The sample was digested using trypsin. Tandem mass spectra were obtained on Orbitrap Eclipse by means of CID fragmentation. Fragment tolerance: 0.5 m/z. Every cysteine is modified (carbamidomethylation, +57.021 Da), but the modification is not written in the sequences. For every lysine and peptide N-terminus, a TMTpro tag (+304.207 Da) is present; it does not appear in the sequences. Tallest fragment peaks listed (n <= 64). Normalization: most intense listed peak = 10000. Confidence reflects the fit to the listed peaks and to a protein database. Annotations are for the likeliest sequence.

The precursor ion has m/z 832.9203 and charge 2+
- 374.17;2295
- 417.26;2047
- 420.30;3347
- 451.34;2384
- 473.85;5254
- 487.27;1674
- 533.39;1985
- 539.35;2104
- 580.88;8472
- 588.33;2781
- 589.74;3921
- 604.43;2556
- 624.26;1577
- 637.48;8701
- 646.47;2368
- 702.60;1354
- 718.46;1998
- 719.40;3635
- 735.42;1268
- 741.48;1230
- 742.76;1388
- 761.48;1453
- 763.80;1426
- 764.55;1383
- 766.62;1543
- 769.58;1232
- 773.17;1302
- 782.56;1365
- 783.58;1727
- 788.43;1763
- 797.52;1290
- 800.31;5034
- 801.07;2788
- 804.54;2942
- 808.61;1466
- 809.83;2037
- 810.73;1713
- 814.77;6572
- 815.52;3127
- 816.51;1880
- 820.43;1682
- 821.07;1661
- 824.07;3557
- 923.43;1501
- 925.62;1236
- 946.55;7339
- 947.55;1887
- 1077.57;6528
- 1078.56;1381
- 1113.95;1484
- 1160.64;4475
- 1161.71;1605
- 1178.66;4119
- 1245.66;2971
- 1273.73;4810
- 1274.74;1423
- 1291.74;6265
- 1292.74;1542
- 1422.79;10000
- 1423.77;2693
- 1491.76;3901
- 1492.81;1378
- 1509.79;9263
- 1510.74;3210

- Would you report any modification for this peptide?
  No modification to report.

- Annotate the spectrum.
  y3	374.17
y4	487.27
y5	588.33
y6	719.40
y11	1245.66
b1	420.30
b2	533.39
b3	604.43
b4	718.46
b6	946.55
b7	1077.57
b8	1178.66
b9	1291.74
b10	1422.79
b11	1509.79
b5-H2O	815.52
b8-H2O	1160.64
b9-H2O	1273.73
b11-H2O	1491.76
precursor-H2O(2+)	824.07
b7 iso1	1078.56
b8-H2O iso1	1161.71
b9 iso1	1292.74
b10 iso1	1423.77
b11 iso1	1510.74

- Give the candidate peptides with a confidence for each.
  DLANDIMTLMSH, probability 0.99

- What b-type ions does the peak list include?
  b1, b2, b3, b4, b6, b7, b8, b9, b10 and b11.